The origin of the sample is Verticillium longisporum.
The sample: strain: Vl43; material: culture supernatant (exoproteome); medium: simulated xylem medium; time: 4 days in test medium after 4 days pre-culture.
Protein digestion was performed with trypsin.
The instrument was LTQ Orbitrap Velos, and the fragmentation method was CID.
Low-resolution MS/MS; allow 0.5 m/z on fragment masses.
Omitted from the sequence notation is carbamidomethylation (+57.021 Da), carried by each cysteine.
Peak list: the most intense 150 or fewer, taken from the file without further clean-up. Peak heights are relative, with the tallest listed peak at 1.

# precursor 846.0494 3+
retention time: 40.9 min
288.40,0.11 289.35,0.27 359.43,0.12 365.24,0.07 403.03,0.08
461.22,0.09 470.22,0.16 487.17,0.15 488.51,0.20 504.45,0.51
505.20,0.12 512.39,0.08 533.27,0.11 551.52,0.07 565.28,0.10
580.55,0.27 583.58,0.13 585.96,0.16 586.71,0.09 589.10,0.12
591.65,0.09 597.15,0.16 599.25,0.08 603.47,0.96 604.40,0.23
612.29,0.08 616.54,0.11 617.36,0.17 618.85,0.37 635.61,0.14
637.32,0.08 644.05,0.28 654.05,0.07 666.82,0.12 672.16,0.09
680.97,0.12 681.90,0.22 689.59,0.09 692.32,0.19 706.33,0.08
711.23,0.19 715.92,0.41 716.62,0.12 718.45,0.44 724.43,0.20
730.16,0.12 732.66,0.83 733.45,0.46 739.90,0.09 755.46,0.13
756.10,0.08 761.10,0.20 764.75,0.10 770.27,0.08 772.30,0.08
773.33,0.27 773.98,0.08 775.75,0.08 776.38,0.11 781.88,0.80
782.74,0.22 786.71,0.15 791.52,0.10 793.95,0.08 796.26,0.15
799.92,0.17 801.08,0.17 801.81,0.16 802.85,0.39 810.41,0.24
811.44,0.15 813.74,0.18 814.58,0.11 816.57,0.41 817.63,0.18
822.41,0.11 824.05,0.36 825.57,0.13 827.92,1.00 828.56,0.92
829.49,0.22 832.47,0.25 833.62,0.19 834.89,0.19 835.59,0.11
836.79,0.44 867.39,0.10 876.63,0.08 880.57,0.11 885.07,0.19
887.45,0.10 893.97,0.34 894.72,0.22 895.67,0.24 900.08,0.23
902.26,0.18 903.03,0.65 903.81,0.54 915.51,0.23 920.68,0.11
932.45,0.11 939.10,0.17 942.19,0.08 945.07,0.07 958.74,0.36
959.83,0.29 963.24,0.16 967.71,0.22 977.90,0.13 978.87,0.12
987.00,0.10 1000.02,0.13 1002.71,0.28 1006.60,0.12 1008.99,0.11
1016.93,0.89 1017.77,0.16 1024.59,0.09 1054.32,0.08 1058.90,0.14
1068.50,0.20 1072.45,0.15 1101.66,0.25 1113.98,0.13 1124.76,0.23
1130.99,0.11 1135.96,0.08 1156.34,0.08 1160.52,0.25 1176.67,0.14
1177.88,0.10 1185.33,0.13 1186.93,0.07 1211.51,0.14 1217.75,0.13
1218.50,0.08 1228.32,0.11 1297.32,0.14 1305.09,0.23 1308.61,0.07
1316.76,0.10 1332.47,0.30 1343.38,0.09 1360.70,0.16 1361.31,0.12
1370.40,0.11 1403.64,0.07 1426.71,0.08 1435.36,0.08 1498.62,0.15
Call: AHLNEPEFYMQCGNIEVTNGGR
How sure: fairly confident, 90%
Mods: only the fixed ones
Theoretical neutral mass: 2535.1271 Da
Mass error: -0.3 ppm
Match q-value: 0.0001
Precursor neutral mass: 2535.126 Da
Residues the ladder does not order: A1-E7, F8-Y9, M10-Q11, G13-I15, T18-N19, G20-R22
Matched peaks:
y_6	603.47
y_10 or b_17++	1016.93
y_7	732.66
b_15++	903.03
y_5	504.45
y_13++	718.45
b_16-H2O++	958.74
y_3	289.35
b_9	1101.66
b_19++	1124.76
y_6 isotope	604.40
b_16++	967.71
b_12++	761.10
b_11	1360.70
y_11	1176.67
b_11++	680.97
y_11++	589.10
b_8-H2O	920.68
b_7	791.52
b_9++	551.52